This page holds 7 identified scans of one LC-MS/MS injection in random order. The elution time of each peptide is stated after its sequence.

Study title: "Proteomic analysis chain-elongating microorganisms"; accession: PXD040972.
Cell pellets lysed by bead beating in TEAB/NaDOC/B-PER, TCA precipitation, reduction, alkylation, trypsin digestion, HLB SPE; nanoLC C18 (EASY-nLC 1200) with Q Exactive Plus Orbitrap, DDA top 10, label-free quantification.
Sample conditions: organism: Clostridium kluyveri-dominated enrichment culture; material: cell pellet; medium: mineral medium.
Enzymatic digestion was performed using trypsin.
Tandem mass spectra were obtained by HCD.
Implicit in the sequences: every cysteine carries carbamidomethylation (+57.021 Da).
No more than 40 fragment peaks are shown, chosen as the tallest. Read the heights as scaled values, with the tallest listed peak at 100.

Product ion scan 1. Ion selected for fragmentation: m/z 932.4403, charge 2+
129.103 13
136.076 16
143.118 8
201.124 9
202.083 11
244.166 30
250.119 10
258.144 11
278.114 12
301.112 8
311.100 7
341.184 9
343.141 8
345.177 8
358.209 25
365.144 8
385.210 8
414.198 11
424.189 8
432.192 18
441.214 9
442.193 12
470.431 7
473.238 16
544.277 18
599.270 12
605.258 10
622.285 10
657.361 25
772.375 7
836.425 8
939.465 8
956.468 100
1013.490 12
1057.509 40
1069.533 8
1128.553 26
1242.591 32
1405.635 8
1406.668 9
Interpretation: SGISNYNATPSDIADNPK
ID confidence: near certain, 99%
Lower-ranked matches: -
Matched peaks:
129.103 13 y1-H2O
136.076 16 immonium Y
143.118 8 ?
201.124 9 int(IS)
202.083 11 int(SN)
244.166 30 y2
250.119 10 int(NY-CO)
258.144 11 b3
278.114 12 int(NY)
301.112 8 int(ADN)
311.100 7 ?
341.184 9 y3-NH3
343.141 8 ?
345.177 8 b4
358.209 25 y3
365.144 8 int(SNY)
385.210 8 ?
414.198 11 int(IADN)
424.189 8 ?
432.192 18 ?
441.214 9 b5-H2O
442.193 12 b5-NH3
470.431 7 ?
473.238 16 y4
544.277 18 y5
599.270 12 int(PSDIAD)
605.258 10 b6-NH3
622.285 10 b6
657.361 25 y6
772.375 7 y7
836.425 8 ?
939.465 8 ?
956.468 100 y9
1013.490 12 ?
1057.509 40 y10
1069.533 8 ?
1128.553 26 y11
1242.591 32 y12
1405.635 8 y13
1406.668 9 ?
Retention time: 55.3 min

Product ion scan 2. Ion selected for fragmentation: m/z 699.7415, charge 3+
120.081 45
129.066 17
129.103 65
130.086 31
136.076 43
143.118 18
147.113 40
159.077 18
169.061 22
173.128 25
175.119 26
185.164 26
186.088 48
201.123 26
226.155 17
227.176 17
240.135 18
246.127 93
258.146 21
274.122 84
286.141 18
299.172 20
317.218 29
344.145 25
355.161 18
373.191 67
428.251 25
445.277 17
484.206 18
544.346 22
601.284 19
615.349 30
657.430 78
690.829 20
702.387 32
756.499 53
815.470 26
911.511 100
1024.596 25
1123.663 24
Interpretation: KPEFISINQGNLVLVQGLK
ID confidence: near certain, 99%
Lower-ranked matches: -
Matched peaks:
120.081 45 immonium F
129.066 17 ?
129.103 65 y1-H2O
130.086 31 y1-NH3
136.076 43 ?
143.118 18 ?
147.113 40 y1
159.077 18 ?
169.061 22 ?
173.128 25 int(IS-CO)
175.119 26 ?
185.164 26 ?
186.088 48 int(QG)
201.123 26 int(IS)
226.155 17 b2
227.176 17 ?
240.135 18 ?
246.127 93 ?
258.146 21 ?
274.122 84 ?
286.141 18 ?
299.172 20 b5-H2O++
317.218 29 y3
344.145 25 ?
355.161 18 ?
373.191 67 ?
428.251 25 y4-NH3
445.277 17 y4
484.206 18 ?
544.346 22 y5
601.284 19 ?
615.349 30 b5
657.430 78 y6
690.829 20 ?
702.387 32 b6
756.499 53 y7
815.470 26 b7
911.511 100 ?
1024.596 25 ?
1123.663 24 ?
Retention time: 101.5 min

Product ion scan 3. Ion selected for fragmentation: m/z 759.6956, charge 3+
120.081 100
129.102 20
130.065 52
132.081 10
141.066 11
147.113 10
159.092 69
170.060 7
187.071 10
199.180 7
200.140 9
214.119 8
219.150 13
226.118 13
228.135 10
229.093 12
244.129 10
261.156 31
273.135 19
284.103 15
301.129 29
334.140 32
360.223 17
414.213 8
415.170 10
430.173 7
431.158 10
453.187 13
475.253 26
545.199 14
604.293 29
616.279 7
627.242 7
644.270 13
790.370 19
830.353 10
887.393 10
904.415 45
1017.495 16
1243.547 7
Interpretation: ADFVNNWWNLINWEDVNK
ID confidence: near certain, 99%
Lower-ranked matches: -
Matched peaks:
120.081 100 immonium F
129.102 20 y1-H2O
130.065 52 ?
132.081 10 ?
141.066 11 ?
147.113 10 y1
159.092 69 immonium W
170.060 7 ?
187.071 10 b2
199.180 7 ?
200.140 9 int(NL-CO)
214.119 8 int(VN)
219.150 13 ?
226.118 13 ?
228.135 10 int(NL)
229.093 12 int(NN)
244.129 10 y2-NH3
261.156 31 y2
273.135 19 int(NW-CO)
284.103 15 ?
301.129 29 int(NW)
334.140 32 b3
360.223 17 y3
414.213 8 int(WNL)
415.170 10 int(NNW)
430.173 7 int(NWE)
431.158 10 int(WED)
453.187 13 ?
475.253 26 y4
545.199 14 int(NWED)
604.293 29 y5
616.279 7 ?
627.242 7 ?
644.270 13 b6-NH3
790.370 19 y6
830.353 10 b7-NH3
887.393 10 y7-NH3
904.415 45 y7
1017.495 16 y8
1243.547 7 b10-NH3
Retention time: 128.7 min

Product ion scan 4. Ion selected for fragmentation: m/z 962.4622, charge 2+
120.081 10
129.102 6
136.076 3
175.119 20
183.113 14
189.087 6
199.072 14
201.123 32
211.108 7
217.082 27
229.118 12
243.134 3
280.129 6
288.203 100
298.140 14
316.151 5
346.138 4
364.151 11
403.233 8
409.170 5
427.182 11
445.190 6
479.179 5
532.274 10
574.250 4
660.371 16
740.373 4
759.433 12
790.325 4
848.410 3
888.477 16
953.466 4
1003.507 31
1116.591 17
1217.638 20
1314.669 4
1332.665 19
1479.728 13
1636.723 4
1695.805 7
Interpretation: EVSEFDTLDEVKEDIR
ID confidence: near certain, 99%
Lower-ranked matches: -
Matched peaks:
120.081 10 immonium F
129.102 6 ?
136.076 3 ?
175.119 20 y1
183.113 14 ?
189.087 6 int(SE-CO)
199.072 14 int(SE-H2O)
201.123 32 a2
211.108 7 b2-H2O
217.082 27 int(SE)
229.118 12 b2
243.134 3 ?
280.129 6 ?
288.203 100 y2
298.140 14 b3-H2O
316.151 5 b3
346.138 4 int(SEF-H2O)
364.151 11 int(SEF)
403.233 8 y3
409.170 5 ?
427.182 11 b4-H2O
445.190 6 b4
479.179 5 int(SEFD)
532.274 10 y4
574.250 4 b5-H2O
660.371 16 y5
740.373 4 y12++
759.433 12 y6
790.325 4 b7-H2O
848.410 3 y14++
888.477 16 y7
953.466 4 precursor-H2O++
1003.507 31 y8
1116.591 17 y9
1217.638 20 y10
1314.669 4 y11-H2O
1332.665 19 y11
1479.728 13 y12
1636.723 4 b14
1695.805 7 y14
Retention time: 90.9 min

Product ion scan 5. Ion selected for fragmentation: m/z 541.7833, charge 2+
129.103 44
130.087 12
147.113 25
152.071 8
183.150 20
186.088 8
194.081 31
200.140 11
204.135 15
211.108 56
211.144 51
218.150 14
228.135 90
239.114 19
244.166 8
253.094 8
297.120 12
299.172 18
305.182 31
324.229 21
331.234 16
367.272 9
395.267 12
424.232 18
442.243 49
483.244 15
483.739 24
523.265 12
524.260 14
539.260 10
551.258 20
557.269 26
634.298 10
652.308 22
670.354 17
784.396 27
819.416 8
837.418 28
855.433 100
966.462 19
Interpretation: VQANLDHTGK
ID confidence: near certain, 99%
Lower-ranked matches: -
Matched peaks:
129.103 44 y1-H2O
130.087 12 y1-NH3
147.113 25 y1
152.071 8 ?
183.150 20 ?
186.088 8 int(AN)
194.081 31 ?
200.140 11 a2
204.135 15 y2
211.108 56 b2-NH3
211.144 51 ?
218.150 14 ?
228.135 90 b2
239.114 19 int(HT)
244.166 8 ?
253.094 8 int(DH)
297.120 12 ?
299.172 18 b3
305.182 31 y3
324.229 21 ?
331.234 16 ?
367.272 9 ?
395.267 12 ?
424.232 18 y4-H2O
442.243 49 y4
483.244 15 y9-H2O++
483.739 24 y9-NH3++
523.265 12 ?
524.260 14 ?
539.260 10 y5-H2O
551.258 20 ?
557.269 26 y5
634.298 10 ?
652.308 22 ?
670.354 17 y6
784.396 27 y7
819.416 8 ?
837.418 28 y8-H2O
855.433 100 y8
966.462 19 y9-NH3
Retention time: 7.0 min

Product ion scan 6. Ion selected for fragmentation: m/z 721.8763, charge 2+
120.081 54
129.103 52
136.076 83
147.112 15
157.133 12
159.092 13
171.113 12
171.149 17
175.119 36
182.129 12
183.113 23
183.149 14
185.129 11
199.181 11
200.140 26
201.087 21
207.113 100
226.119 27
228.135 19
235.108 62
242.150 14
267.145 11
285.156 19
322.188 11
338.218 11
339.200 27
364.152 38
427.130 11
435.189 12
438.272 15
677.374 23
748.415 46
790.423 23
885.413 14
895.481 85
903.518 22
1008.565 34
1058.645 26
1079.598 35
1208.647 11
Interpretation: AYEALFANQLFR
ID confidence: near certain, 99%
Lower-ranked matches: -
Matched peaks:
120.081 54 immonium F
129.103 52 ?
136.076 83 immonium Y
147.112 15 ?
157.133 12 int(AL-CO)
159.092 13 ?
171.113 12 ?
171.149 17 ?
175.119 36 y1
182.129 12 ?
183.113 23 ?
183.149 14 ?
185.129 11 int(AL)
199.181 11 ?
200.140 26 ?
201.087 21 int(EA)
207.113 100 a2
226.119 27 ?
228.135 19 ?
235.108 62 b2
242.150 14 int(QL)
267.145 11 ?
285.156 19 ?
322.188 11 y2
338.218 11 ?
339.200 27 ?
364.152 38 b3
427.130 11 ?
435.189 12 b4
438.272 15 ?
677.374 23 y5
748.415 46 y6
790.423 23 ?
885.413 14 ?
895.481 85 y7
903.518 22 ?
1008.565 34 y8
1058.645 26 ?
1079.598 35 y9
1208.647 11 y10
Retention time: 106.2 min

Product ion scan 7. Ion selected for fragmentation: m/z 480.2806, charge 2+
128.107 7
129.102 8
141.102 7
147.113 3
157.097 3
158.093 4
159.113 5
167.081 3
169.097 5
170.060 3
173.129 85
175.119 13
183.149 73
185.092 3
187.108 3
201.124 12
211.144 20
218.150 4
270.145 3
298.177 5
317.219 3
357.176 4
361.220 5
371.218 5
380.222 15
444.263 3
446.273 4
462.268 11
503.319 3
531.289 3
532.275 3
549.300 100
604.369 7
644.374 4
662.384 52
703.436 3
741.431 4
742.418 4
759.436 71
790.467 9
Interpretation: TVPLSTSVR
ID confidence: near certain, 99%
Lower-ranked matches: -
Matched peaks:
128.107 7 ?
129.102 8 ?
141.102 7 ?
147.113 3 ?
157.097 3 ?
158.093 4 y1-NH3
159.113 5 int(SV-CO)
167.081 3 ?
169.097 5 int(SV-H2O)
170.060 3 ?
173.129 85 a2
175.119 13 y1
183.149 73 int(PL-CO)
185.092 3 ?
187.108 3 int(SV)
201.124 12 b2
211.144 20 int(PL)
218.150 4 ?
270.145 3 ?
298.177 5 b3
317.219 3 ?
357.176 4 ?
361.220 5 y3
371.218 5 y7-H2O++
380.222 15 y7++
444.263 3 ?
446.273 4 ?
462.268 11 y4
503.319 3 ?
531.289 3 y5-H2O
532.275 3 y5-NH3
549.300 100 y5
604.369 7 ?
644.374 4 y6-H2O
662.384 52 y6
703.436 3 ?
741.431 4 y7-H2O
742.418 4 ?
759.436 71 y7
790.467 9 ?
Retention time: 28.6 min